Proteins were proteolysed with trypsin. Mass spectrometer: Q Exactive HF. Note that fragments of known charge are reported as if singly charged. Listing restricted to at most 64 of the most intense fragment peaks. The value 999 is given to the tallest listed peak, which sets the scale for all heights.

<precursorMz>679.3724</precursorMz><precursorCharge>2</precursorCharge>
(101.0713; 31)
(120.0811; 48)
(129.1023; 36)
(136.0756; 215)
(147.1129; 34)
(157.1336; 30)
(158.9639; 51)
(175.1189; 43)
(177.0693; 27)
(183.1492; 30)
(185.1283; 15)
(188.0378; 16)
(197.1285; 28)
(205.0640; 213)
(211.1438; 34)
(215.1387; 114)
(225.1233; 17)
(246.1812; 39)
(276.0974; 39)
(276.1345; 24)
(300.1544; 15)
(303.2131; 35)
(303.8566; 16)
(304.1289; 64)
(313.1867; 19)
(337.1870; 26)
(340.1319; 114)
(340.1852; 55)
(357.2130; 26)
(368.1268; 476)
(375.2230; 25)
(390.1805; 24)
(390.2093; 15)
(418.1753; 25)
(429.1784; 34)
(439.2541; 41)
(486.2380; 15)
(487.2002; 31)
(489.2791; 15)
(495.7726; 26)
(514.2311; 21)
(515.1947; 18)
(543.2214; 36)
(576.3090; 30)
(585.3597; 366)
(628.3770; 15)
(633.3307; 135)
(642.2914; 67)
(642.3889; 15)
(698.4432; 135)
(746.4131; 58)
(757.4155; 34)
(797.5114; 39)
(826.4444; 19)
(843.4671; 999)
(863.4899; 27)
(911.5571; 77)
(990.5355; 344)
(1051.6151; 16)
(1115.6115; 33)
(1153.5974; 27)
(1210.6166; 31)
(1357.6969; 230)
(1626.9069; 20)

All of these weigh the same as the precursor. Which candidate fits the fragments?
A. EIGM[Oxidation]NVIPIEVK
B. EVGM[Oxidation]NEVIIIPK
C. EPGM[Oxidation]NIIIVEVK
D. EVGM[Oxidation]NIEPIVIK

It's A: EIGM[Oxidation]NVIPIEVK. Counting the matched b and y ions gives 9 for A, 1 for B, 3 for C and 2 for D.

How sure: confident, 99%
Explained peaks:
129.10 y1-18
147.11 y1
215.14 a2
225.12 b2-18
246.18 y2
300.15 b3
340.19 PIE internal
357.21 y3-18
375.22 y3
418.18 GM[Oxidation]NV internal
429.18 b4-18
439.25 PIEV internal
543.22 b5-18
585.36 y5
642.29 b6-18
698.44 y6
797.51 y7
911.56 y8
1051.62 y10-64
1115.61 y10